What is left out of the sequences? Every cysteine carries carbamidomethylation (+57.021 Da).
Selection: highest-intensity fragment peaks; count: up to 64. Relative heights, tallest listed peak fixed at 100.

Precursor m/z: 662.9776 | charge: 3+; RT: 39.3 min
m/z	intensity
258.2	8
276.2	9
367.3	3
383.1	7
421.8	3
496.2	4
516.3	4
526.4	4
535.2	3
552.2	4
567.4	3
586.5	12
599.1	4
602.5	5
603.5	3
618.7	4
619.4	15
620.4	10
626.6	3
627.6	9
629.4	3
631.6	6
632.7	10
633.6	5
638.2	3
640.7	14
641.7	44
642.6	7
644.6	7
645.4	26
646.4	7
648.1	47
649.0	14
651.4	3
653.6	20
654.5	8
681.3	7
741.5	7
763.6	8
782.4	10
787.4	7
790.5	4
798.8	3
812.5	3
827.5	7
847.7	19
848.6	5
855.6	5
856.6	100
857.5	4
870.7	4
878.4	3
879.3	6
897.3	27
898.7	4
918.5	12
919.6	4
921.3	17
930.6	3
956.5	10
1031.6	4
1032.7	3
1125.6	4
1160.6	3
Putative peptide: TEERTLGMIENNHADEK
Match probability: 99%
Calculated mass: 1985.9113 Da; Share of listed intensity explained: 32%; Backbone bonds with an ion: 8 of 16; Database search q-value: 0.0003; From protein: Probable inactive metalloprotease YmfF (ymfF, O31764); Order not fixed by the main ion series: T1-E2, E3-G7, N11-H13, A14-D15
Peak assignments:
b15++ 856.6
b16++ 921.3
b8 918.5
y15+++ 586.5
y8 956.5
y2 276.2
b13++ 763.6
y2-H2O 258.2
y7 827.5
b7 787.4
b8 isotope 919.6
b9 1031.6
b10 1160.6
b9 isotope 1032.7

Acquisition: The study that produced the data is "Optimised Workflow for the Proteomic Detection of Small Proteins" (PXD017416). Species of origin: Bacillus subtilis subsp. subtilis str. 168. The sample: strain: 168 trp+; material: cells; extract: Lys-C digest; method: LTQ Orbitrap Elite, CID. Fragmentation used: CID. MS2 resolution: low (0.5 m/z tolerance).